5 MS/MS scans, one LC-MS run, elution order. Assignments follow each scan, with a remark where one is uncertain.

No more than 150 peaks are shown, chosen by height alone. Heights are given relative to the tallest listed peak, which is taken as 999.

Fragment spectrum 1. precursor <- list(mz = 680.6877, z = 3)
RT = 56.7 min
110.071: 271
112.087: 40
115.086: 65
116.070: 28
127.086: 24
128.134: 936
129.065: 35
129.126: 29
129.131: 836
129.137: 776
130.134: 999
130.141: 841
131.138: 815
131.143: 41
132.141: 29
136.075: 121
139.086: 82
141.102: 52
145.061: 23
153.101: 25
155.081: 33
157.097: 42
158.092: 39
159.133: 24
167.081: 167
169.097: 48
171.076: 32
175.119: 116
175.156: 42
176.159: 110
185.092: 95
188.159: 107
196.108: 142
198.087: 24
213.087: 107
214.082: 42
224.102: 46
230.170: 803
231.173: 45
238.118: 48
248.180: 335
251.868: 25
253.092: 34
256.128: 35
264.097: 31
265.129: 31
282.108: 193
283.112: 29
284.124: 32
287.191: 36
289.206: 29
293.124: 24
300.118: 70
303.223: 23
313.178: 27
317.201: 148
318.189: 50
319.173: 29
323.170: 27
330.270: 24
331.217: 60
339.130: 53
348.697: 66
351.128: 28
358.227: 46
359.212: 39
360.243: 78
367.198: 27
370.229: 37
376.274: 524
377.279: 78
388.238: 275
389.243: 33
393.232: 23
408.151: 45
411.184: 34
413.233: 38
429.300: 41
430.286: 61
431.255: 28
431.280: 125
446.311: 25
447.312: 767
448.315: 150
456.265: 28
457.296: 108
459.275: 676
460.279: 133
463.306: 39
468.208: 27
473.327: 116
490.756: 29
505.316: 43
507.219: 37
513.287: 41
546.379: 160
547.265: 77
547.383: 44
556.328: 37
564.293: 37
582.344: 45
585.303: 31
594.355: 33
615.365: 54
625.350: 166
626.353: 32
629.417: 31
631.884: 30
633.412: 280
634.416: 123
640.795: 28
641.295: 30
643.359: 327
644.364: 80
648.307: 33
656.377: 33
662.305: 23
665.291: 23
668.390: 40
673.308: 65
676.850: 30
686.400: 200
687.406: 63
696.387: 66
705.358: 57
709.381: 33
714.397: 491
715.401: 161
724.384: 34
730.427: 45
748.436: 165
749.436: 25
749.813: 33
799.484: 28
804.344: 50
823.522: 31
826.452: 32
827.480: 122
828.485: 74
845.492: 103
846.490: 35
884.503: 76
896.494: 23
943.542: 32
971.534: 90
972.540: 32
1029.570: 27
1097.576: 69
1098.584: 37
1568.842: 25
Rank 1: [TMT6plex]-SAAPSALGSGS[Phospho]PDSVAK[TMT6plex]
Certainty: 85%
Also possible: [TMT6plex]-SAAPSALGS[Phospho]GSPDSVAK[TMT6plex] (10%)
Molecular formula: C78[13C]8H145N20[15N]2O32P
Protein's organism: Homo sapiens
Marked peaks (first sequence): 128.134 (reporter ion), 129.126 (reporter ion), 129.131 (reporter ion), 129.137 (reporter ion), 130.134 (reporter ion), 130.141 (reporter ion), 131.138 (reporter ion), 131.143 (reporter ion), 132.141 (reporter ion 13C), 141.102 (internal AP-CO), 145.061 (internal GS), 157.097 (internal PS-CO), 167.081 (internal PS-H2O), 169.097 (internal AP), 185.092 (internal PS), 213.087 (internal PD), 230.170 (cleaved tag), 231.173 (cleaved tag 13C), 238.118 (internal APS-H2O), 256.128 (internal APS), 282.108 (internal PDS-H2O), 283.112 (internal PDS-H2O 13C), 289.206 (a1), 300.118 (internal PDS), 317.201 (b1), 360.243 (a2), 370.229 (b2-H2O), 376.274 (y1), 377.279 (y1 13C), 388.238 (b2), 389.243 (b2 13C), 429.300 (y2-H2O), 430.286 (y2-NH3), 431.280 (a3), 447.312 (y2), 448.315 (y2 13C), 459.275 (b3), 460.279 (b3 13C), 546.379 (y3), 547.383 (y3 13C), 556.328 (b4), 615.365 (a5), 625.350 (b5-H2O), 626.353 (b5-H2O 13C), 633.412 (y4), 634.416 (y4 13C), 643.359 (b5), 644.364 (b5 13C), 686.400 (a6), 687.406 (a6 13C), 696.387 (b6-H2O), 714.397 (b6), 715.401 (b6 13C), 730.427 (y5-H2O), 748.436 (y5), 749.436 (y5 13C), 799.484 (a7), 827.480 (b7), 828.485 (b7 13C), 845.492 (y6), 846.490 (y6 13C), 884.503 (b8), 943.542 (a9), 971.534 (b9), 972.540 (b9 13C), 1097.576 (b11-H3PO4), 1098.584 (b11-H3PO4 13C)

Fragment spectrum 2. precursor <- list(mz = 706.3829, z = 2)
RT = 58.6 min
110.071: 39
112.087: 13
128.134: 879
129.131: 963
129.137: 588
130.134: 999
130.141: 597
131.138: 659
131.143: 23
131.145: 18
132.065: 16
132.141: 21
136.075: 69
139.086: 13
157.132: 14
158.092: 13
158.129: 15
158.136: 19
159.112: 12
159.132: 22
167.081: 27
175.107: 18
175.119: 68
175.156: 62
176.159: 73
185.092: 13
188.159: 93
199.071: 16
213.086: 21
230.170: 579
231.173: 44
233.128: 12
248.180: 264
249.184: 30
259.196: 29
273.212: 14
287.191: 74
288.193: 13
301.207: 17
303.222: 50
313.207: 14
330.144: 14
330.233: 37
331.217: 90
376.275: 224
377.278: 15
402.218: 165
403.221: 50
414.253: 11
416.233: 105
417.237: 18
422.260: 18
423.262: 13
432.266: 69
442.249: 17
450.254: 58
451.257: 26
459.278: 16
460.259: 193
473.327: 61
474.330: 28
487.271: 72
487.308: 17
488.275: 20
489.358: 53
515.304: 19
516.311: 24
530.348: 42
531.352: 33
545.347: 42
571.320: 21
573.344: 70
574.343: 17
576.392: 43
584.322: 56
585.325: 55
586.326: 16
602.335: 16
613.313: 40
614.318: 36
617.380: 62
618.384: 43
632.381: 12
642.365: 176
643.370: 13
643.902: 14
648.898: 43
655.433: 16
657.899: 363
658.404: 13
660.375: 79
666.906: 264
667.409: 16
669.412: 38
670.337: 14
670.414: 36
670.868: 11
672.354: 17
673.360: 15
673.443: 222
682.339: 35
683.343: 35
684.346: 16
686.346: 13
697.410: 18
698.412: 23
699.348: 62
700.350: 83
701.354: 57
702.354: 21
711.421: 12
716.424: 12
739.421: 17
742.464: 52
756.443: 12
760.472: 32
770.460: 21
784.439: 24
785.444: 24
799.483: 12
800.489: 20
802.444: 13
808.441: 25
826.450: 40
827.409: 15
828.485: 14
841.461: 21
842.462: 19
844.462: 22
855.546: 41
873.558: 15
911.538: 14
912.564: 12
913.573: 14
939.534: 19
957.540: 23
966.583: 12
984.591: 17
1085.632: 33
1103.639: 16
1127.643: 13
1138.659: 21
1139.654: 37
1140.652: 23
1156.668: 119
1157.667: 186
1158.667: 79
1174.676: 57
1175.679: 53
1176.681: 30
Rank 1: [TMT6plex]-GDIS[Phospho]ISGPK[TMT6plex]
Certainty: 80%
Also possible: [TMT6plex]-GDISIS[Phospho]GPK[TMT6plex] (10%)
Protein's organism: Homo sapiens
Marked peaks (first sequence): 128.134 (reporter ion), 129.131 (reporter ion), 129.137 (reporter ion), 130.134 (reporter ion), 130.141 (reporter ion), 131.138 (reporter ion), 131.143 (reporter ion), 131.145 (reporter ion), 230.170 (cleaved tag), 231.173 (cleaved tag 13C), 259.196 (a1), 287.191 (b1), 288.193 (b1 13C), 376.275 (y1), 377.278 (y1 13C), 402.218 (b2), 403.221 (b2 13C), 473.327 (y2), 474.330 (y2 13C), 487.308 (a3), 515.304 (b3), 530.348 (y3), 584.322 (b4-H3PO4), 617.380 (y4), 618.384 (y4 13C), 697.410 (b5-H3PO4), 784.439 (b6-H3PO4), 785.444 (b6-H3PO4 13C), 799.483 (y6-H3PO4), 841.461 (b7-H3PO4), 842.462 (b7-H3PO4 13C), 912.564 (y7-H3PO4)

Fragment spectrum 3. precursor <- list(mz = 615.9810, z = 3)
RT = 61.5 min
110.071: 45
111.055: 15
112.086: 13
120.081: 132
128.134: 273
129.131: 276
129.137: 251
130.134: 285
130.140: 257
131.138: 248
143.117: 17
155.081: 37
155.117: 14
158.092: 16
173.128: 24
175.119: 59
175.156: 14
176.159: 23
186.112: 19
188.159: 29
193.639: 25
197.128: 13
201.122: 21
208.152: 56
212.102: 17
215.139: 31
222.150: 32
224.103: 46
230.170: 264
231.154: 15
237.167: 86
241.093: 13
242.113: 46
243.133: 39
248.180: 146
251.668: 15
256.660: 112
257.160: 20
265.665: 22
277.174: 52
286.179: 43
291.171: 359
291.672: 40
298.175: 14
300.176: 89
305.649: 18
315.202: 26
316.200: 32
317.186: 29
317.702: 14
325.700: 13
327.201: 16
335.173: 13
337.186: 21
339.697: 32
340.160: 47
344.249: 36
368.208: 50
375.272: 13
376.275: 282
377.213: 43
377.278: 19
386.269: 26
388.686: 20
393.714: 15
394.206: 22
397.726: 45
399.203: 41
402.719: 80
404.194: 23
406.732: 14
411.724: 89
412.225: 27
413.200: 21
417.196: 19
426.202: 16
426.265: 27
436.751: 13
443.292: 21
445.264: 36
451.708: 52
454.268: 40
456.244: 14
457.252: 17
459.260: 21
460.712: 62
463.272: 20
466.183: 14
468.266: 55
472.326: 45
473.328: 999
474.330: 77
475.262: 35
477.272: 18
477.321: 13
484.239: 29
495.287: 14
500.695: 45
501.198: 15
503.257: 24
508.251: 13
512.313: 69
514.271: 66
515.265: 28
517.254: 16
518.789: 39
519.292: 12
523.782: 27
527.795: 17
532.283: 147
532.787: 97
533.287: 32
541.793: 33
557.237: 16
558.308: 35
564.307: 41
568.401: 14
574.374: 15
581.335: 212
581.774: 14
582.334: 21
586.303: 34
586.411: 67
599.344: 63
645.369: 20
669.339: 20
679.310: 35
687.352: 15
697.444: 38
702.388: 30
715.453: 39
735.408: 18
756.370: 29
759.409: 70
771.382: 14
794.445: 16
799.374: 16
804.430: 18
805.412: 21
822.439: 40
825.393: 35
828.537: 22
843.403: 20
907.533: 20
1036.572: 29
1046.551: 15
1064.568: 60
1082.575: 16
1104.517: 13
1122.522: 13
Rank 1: [TMT6plex]-RGS[Phospho]S[Phospho]PGSLEIPK[TMT6plex]
Certainty: 55%
Also possible: [TMT6plex]-RGS[Phospho]SPGS[Phospho]LEIPK[TMT6plex] (35%); [TMT6plex]-RGSS[Phospho]PGS[Phospho]LEIPK[TMT6plex] (5%)
Protein's organism: Homo sapiens
Marked peaks (first sequence): 112.086 (immonium R-NH3), 128.134 (reporter ion), 129.131 (reporter ion), 129.137 (reporter ion), 130.134 (reporter ion), 130.140 (reporter ion), 131.138 (reporter ion), 193.639 (b1++), 222.150 (b2++), 224.103 (internal PGS-H2O), 230.170 (cleaved tag), 237.167 (y2++), 242.113 (internal PGS), 256.660 (b3-H3PO4++), 257.160 (b3-H3PO4++ 13C), 305.649 (b3++), 340.160 (b4-H3PO4++), 376.275 (y1), 377.278 (y1 13C), 386.269 (b1), 388.686 (b5-H3PO4++), 417.196 (b6-H3PO4++), 426.265 (b2-NH3), 443.292 (b2), 460.712 (b7-H3PO4++), 466.183 (b6++), 473.328 (y2), 474.330 (y2 13C), 484.239 (internal PGSLE), 500.695 (b7-H2O++), 501.198 (b7-H2O++ 13C), 512.313 (b3-H3PO4), 517.254 (b8-H3PO4++), 557.237 (b8-H2O++), 568.401 (y3-H2O), 581.774 (b9-H3PO4++), 586.411 (y3), 679.310 (b4-H3PO4), 697.444 (y4-H2O), 715.453 (y4), 828.537 (y5)

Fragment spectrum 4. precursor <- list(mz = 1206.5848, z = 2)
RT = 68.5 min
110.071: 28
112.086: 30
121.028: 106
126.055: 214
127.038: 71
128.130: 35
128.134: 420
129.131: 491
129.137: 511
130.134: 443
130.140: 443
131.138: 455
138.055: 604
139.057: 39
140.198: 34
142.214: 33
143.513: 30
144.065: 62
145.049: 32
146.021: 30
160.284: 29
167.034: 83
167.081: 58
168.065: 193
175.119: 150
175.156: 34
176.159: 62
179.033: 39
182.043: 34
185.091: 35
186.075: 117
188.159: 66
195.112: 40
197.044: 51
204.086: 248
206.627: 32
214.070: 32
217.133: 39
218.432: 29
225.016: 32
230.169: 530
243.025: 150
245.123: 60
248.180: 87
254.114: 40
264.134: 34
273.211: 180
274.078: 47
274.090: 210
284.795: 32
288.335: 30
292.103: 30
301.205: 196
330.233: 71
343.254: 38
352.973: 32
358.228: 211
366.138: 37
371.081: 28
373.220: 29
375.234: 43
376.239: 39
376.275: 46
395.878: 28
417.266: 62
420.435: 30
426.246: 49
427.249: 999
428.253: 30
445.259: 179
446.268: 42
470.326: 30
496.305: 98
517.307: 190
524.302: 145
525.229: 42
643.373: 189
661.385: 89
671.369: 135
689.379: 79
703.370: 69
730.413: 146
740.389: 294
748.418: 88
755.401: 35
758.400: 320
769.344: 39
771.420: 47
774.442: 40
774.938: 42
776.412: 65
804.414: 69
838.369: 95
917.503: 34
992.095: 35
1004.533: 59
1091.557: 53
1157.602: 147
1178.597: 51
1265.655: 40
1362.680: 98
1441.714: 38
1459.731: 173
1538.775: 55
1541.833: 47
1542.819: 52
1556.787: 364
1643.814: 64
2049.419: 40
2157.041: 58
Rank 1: [TMT6plex]-AGS[Phospho]PFSPPPSSSSLTGEAAISR
Certainty: 99%
Molecular formula: C98[13C]4H164N26[15N]O38P
Protein's organism: Homo sapiens
Marked peaks: 112.086 (immonium R-NH3), 128.130 (reporter ion), 128.134 (reporter ion), 129.131 (reporter ion), 129.137 (reporter ion), 130.134 (reporter ion), 130.140 (reporter ion), 131.138 (reporter ion), 167.081 (internal SP-H2O), 175.119 (y1), 185.091 (internal SP), 195.112 (internal PP), 230.169 (cleaved tag), 245.123 (y2-NH3), 273.211 (a1), 301.205 (b1), 330.233 (a2), 358.228 (b2), 375.234 (y3), 427.249 (b3-H3PO4), 428.253 (b3-H3PO4 13C), 446.268 (y4), 517.307 (y5), 524.302 (b4-H3PO4), 525.229 (b3), 671.369 (b5-H3PO4), 703.370 (y7), 758.400 (b6-H3PO4), 769.344 (b5), 804.414 (y8), 838.369 (b6-H2O), 917.503 (y9), 1004.533 (y10), 1091.557 (y11), 1157.602 (parent-H3PO4++), 1178.597 (y12), 1362.680 (y14), 1441.714 (y15-H2O), 1459.731 (y15), 1538.775 (y16-H2O), 1556.787 (y16), 1643.814 (y17)

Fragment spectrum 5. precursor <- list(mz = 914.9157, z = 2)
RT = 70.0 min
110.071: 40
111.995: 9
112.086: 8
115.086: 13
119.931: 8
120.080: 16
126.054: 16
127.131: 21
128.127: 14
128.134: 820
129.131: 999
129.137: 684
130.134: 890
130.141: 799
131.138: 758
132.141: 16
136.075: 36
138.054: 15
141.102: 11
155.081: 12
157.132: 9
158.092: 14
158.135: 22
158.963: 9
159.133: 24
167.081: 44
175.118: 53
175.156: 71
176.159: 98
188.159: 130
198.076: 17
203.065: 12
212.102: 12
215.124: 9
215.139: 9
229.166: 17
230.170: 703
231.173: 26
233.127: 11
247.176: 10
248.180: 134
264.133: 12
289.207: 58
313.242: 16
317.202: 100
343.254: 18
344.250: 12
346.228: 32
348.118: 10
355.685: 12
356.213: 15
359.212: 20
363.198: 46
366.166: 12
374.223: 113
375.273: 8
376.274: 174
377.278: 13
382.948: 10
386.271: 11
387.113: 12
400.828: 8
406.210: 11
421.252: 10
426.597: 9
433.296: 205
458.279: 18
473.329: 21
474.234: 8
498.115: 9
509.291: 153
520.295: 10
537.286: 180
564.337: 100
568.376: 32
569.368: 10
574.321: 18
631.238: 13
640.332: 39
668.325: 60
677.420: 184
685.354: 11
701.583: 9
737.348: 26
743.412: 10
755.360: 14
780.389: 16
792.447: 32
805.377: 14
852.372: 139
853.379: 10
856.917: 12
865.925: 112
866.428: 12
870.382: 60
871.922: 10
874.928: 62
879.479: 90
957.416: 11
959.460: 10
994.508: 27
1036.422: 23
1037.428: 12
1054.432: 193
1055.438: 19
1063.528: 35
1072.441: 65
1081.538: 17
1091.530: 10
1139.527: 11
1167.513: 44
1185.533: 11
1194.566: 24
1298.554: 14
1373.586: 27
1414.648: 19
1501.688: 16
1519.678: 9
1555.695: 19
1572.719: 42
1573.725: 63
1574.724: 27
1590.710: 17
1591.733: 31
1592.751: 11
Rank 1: [TMT6plex]-SGYMS[Phospho]DSDLMGK[TMT6plex]
Certainty: 70%
Also possible: [TMT6plex]-SGYMSDS[Phospho]DLMGK[TMT6plex] (30%)
Protein's organism: Homo sapiens
Marked peaks (first sequence): 127.131 (reporter ion), 128.127 (reporter ion), 128.134 (reporter ion), 129.131 (reporter ion), 129.137 (reporter ion), 130.134 (reporter ion), 130.141 (reporter ion), 131.138 (reporter ion), 132.141 (reporter ion 13C), 136.075 (immonium Y), 203.065 (internal DS), 230.170 (cleaved tag), 231.173 (cleaved tag 13C), 289.207 (a1), 317.202 (b1), 346.228 (a2), 356.213 (b2-H2O), 374.223 (b2), 376.274 (y1), 377.278 (y1 13C), 433.296 (y2), 509.291 (a3), 537.286 (b3), 564.337 (y3), 640.332 (a4), 668.325 (b4), 677.420 (y4), 737.348 (b5-H3PO4), 792.447 (y5), 852.372 (b6-H3PO4), 853.379 (b6-H3PO4 13C), 865.925 (parent-H3PO4++), 866.428 (parent-H3PO4++ 13C), 879.479 (y6), 994.508 (y7), 1054.432 (b8-H3PO4), 1055.438 (b8-H3PO4 13C), 1063.528 (y8-H3PO4), 1167.513 (b9-H3PO4), 1194.566 (y9-H3PO4), 1298.554 (b10-H3PO4), 1414.648 (y11-H3PO4)

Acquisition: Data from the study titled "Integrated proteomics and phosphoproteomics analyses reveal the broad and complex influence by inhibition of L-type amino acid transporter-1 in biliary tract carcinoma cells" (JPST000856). The sample under study is from Homo sapiens. Sample conditions: strain: KKU-213; material: biliary tract cancer cells; extract: IMAC phosphopeptide enrichment. Proteins were subjected to digestion with trypsin. Spectra were acquired on Q Exactive.